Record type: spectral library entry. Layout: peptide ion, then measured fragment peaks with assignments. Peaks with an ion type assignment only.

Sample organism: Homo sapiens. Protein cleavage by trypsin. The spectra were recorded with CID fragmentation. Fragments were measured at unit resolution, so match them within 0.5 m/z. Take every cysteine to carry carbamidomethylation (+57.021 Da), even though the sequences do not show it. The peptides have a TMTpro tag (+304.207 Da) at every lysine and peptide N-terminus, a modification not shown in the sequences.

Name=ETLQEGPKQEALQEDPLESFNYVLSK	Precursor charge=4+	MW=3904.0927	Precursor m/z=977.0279
451.3 [82.4] <y1>
452.3 [15.8] <y1 iso1>
538.4 [98.8] <y2>
539.3 [15.6] <y2 iso1>
651.5 [100.0] <y3>
652.4 [31.3] <y3 iso1>
746.6 [18.2] <b8++>
750.6 [44.4] <y4>
751.5 [16.4] <y4 iso1>
905.5 [17.7] <b5>
910.5 [28.1] <b11++>
913.6 [11.5] <y5>
944.7 [10.9] <b6-H2O>
967.0 [37.1] <b12++>
1027.6 [17.6] <y6>
1028.7 [12.7] <y6 iso1>
1031.1 [31.0] <b13++>
1096.1 [49.9] <b14++>
1153.1 [98.1] <b15++>
1258.2 [15.5] <b17++>
1323.2 [58.1] <b18++>
Assignment confidence: 99%

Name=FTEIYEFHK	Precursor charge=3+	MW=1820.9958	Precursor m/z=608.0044
294.7 [24.0] <y2++>
368.2 [15.5] <y3++>
451.3 [100.0] <y1>
514.2 [7.8] <y5++>
570.7 [12.1] <y6++>
588.3 [44.9] <y2>
589.3 [14.4] <y2 iso1>
602.1 [13.1] <parent-H2O+++>
635.8 [21.2] <y7++>
665.4 [7.2] <b3-NH3>
682.4 [18.5] <b3>
685.8 [7.2] <y8++>
686.8 [33.4] <b8++>
735.3 [12.6] <y3>
795.4 [32.2] <b4>
796.4 [18.2] <b4 iso1>
958.5 [7.5] <b5>
1087.6 [22.0] <b6>
1088.5 [16.8] <b6 iso1>
1234.6 [12.5] <b7>
Assignment confidence: 99%

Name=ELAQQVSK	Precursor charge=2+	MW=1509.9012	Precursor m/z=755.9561
434.2 [48.5] <b1>
451.3 [45.7] <y1>
538.3 [91.8] <y2>
547.4 [36.5] <b2>
618.4 [44.8] <b3>
637.4 [45.9] <y3>
746.3 [24.1] <b4>
747.3 [100.0] <parent-H2O++>
874.5 [55.0] <b5>
964.6 [39.4] <y6>
973.6 [70.3] <b6>
1060.6 [41.5] <b7>
1077.6 [64.7] <y7>
1078.6 [29.7] <y7 iso1>
Assignment confidence: 99%

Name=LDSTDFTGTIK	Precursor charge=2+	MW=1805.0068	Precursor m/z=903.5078
390.3 [6.5] <a1>
418.2 [19.3] <b1>
451.3 [72.4] <y1>
452.3 [13.4] <y1 iso1>
533.3 [56.6] <b2>
564.4 [24.8] <y2>
620.3 [9.0] <b3>
665.5 [13.3] <y3>
721.4 [11.1] <b4>
722.5 [37.1] <y4>
823.5 [23.7] <y5>
836.5 [100.0] <b5>
837.4 [14.5] <b5 iso1>
894.5 [63.4] <parent-H2O++>
952.6 [9.0] <y6-H2O>
970.6 [75.3] <y6>
971.6 [17.7] <y6 iso1>
983.5 [25.0] <b6>
1066.5 [10.6] <b7-H2O>
1084.5 [27.0] <b7>
1141.5 [10.8] <b8>
1186.7 [12.8] <y8>
1224.6 [14.4] <b9-H2O>
1242.6 [20.8] <b9>
1273.7 [76.2] <y9>
1274.6 [19.9] <y9 iso1>
1337.7 [31.3] <b10-H2O>
1355.7 [36.1] <b10>
1356.7 [11.0] <b10 iso1>
1388.7 [26.8] <y10>
1389.7 [7.1] <y10 iso1>
Assignment confidence: 99%

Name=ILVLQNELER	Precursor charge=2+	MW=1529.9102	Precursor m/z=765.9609
390.3 [19.5] <a1>
417.2 [15.2] <y3>
418.3 [54.7] <b1>
451.3 [20.9] <y7++>
531.4 [27.9] <b2>
630.4 [40.4] <b3>
660.3 [9.8] <y5>
743.6 [26.8] <b4>
744.4 [9.0] <b4 iso1>
757.4 [32.0] <parent-H2O++>
788.4 [11.2] <y6>
871.6 [16.5] <b5>
872.5 [5.3] <b5 iso1>
901.5 [41.7] <y7>
902.3 [7.6] <y7 iso1>
985.6 [5.6] <b6>
1000.6 [37.6] <y8>
1001.5 [8.0] <y8 iso1>
1113.6 [100.0] <y9>
1356.8 [19.7] <b9>
1357.8 [6.1] <b9 iso1>
Assignment confidence: 99%